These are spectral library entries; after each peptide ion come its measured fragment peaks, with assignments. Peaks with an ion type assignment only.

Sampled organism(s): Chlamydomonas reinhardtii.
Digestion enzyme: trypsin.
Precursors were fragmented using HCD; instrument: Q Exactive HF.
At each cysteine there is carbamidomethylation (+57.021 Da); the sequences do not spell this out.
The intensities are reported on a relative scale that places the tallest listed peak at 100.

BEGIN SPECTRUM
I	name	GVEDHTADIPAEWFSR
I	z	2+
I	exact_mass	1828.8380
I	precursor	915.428
m/z  Relative intensity %  assignment
129.102  79  a2
155.081  11  int(TA-H2O)
157.097  19  b2
158.093  14  y1-NH3
159.091  24  Imm-W
169.097  19  int(PA)
173.092  25  int(TA)
175.119  58  y1
201.087  66  int(AE)
201.122  8  int(VE-CO)
225.098  17  int(DH-CO)
229.118  15  int(VE)
239.113  18  int(HT)
245.125  11  y2-NH3
253.093  47  int(DH)
262.151  9  y2
298.139  39  int(PAE)
300.154  16  int(ADI)
336.131  14  int(DHT-H2O)
354.140  10  int(DHT)
364.125  14  int(EDH-H2O)
382.136  15  int(EDH)
409.219  15  y3
425.178  14  int(DHTA)
484.217  12  int(PAEW)
510.227  28  a5
538.219  22  b5
595.300  39  y4
639.271  13  b6
807.329  12  b8-H2O
825.337  17  b8
875.410  14  y7-NH3
892.430  100  y7
1005.513  70  y8
1120.548  25  y9
1191.579  45  y10
1274.604  8  y11-H2O
1292.625  43  y11
END SPECTRUM
ID confidence: 99%

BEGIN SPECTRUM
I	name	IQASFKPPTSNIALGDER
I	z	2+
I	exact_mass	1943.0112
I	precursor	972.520
m/z  Relative intensity %  assignment
158.094  9  y1-NH3
175.119  55  y1
200.102  10  int(QA)
225.123  16  b2-NH3
242.150  72  b2
276.172  17  int(FK)
287.136  7  y2-NH3
296.162  14  b3-NH3
304.162  58  y2
313.189  21  b3
382.210  10  b4-H2O
610.323  12  int(PPTSNI)
635.330  15  y12++
660.337  10  y6
1172.593  31  y11
1251.647  12  y12-H2O
1252.628  11  y12-NH3
1269.641  100  y12
1397.739  8  y13
1544.817  9  y14
END SPECTRUM
ID confidence: 99%

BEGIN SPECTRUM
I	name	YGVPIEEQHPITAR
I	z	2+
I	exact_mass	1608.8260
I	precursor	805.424
m/z  Relative intensity %  assignment
112.087  7  Imm-R-NH3
136.076  100  Imm-Y
158.092  14  y1-NH3
175.119  57  y1
221.093  5  b2
246.154  7  y2
557.341  16  y5
694.400  6  y6
1080.542  7  y9
1290.672  7  y11
1291.676  8  y11 13C
END SPECTRUM
ID confidence: 99%

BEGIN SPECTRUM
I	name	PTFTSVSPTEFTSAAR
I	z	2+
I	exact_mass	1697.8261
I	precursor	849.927
m/z  Relative intensity %  assignment
120.081  75  Imm-F
157.097  44  int(SP-CO)
158.092  19  y1-NH3
171.112  57  a2
175.119  100  y1
181.097  80  b2-H2O
185.092  30  int(SP)
199.108  59  b2
221.128  21  int(TF-CO)
249.124  24  int(TF)
318.180  20  a3
328.165  18  b3-H2O
447.225  16  b4
490.241  10  y9++
652.341  19  y6
979.484  48  y9
1066.517  61  y10
1165.583  27  y11
1252.617  38  y12
1353.663  16  y13
END SPECTRUM
ID confidence: 99%